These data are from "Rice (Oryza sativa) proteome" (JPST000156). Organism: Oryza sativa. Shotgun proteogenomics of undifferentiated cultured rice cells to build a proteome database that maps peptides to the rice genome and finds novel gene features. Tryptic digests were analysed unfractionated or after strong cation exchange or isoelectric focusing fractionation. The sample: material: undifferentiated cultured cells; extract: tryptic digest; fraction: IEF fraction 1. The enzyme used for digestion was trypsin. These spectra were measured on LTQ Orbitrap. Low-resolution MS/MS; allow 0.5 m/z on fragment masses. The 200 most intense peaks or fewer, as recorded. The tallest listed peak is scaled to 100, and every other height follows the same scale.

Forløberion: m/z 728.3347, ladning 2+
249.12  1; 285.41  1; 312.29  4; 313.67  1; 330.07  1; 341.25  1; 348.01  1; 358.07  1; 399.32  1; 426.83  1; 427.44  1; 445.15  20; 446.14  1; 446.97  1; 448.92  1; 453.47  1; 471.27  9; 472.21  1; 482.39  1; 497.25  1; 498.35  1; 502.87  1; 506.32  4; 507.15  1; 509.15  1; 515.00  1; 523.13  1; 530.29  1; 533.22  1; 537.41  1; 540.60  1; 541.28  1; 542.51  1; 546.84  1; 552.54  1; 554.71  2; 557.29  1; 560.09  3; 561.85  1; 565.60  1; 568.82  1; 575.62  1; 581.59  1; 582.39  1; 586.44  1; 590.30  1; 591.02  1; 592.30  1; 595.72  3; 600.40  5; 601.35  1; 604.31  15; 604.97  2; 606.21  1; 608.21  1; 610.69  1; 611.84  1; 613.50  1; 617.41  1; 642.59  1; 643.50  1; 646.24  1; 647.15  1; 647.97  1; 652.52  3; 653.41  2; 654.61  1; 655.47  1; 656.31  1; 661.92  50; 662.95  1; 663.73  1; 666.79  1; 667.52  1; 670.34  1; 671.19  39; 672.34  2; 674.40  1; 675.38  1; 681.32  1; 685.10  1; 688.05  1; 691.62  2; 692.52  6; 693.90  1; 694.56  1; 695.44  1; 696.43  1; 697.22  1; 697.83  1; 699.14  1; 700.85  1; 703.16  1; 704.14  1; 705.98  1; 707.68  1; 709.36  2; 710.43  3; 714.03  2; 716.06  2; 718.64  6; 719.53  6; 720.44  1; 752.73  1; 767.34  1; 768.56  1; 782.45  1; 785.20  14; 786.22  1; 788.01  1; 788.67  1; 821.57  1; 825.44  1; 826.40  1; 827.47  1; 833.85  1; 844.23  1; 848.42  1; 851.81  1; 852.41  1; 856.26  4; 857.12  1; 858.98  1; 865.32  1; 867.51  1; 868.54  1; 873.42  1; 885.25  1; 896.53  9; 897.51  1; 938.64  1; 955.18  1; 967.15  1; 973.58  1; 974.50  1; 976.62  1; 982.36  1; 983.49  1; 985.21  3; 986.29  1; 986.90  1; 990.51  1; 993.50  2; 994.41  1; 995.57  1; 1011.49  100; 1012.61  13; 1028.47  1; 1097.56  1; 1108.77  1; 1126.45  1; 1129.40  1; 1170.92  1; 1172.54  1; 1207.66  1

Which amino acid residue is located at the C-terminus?
D, that is, aspartate.

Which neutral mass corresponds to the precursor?
The expression (m/z − 1.00728) × 2 evaluates to 1454.655 Da.

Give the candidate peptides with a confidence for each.
RKADEAPQDPVDD
Conf.: 99%
Runners-up: -

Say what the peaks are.
445.15  y4
560.09  y5
785.20  y7
856.26  y8
985.21  y9
471.27  b4
600.40  b5
671.19  b6
896.53  b8
1011.49  b9
506.32  b9 2+
604.31  b11 2+
661.92  b12 2+
993.50  b9-H2O
446.14  y4 iso1
472.21  b4 iso1
601.35  b5 iso1
672.34  b6 iso1
786.22  y7 iso1
857.12  y8 iso1
897.51  b8 iso1
986.29  y9 iso1
994.41  b9-H2O iso1
1012.61  b9 iso1

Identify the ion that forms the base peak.
m/z 1011.49 corresponds to b9, i.e. the first 9 residues (RKADEAPQD), charge 1+.